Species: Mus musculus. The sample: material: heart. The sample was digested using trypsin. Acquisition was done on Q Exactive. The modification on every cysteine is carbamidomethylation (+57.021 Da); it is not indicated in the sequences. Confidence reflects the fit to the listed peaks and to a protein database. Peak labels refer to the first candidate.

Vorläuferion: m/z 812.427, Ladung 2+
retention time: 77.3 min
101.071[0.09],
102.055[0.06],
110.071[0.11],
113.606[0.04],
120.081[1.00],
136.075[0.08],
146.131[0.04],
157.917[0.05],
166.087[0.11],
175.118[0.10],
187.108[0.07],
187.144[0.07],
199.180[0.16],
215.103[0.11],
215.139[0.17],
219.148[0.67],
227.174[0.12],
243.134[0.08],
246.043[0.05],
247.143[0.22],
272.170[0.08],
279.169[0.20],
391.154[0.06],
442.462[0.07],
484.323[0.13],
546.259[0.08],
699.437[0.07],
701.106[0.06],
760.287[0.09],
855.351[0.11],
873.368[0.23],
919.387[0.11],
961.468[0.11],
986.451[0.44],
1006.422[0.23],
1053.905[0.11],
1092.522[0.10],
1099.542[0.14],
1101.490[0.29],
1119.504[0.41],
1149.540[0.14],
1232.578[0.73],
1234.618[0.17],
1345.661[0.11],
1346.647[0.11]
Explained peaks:
mz,ion
166.087,y1 +F
279.169,y2 +L
247.143,b2 +FV
919.387,b8
1006.422,b9 +S
1119.504,b10 +L
1232.578,b11 +I
1345.661,b12 +I
1101.490,b10-H2O
219.148,a2
199.180,int. LI-CO
227.174,int. LI
110.071,immonium H
120.081,immonium F
Likeliest peptide: FVFDGDTHSLIILF (firm, 99%)
Elemental formula: C79H114N16O21
Monoisotopic mass: 1622.8344 Da
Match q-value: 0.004
Protein match: Titin (Ttn, A2ASS6)
Stretches of unproven order: F1-V2, F3-H8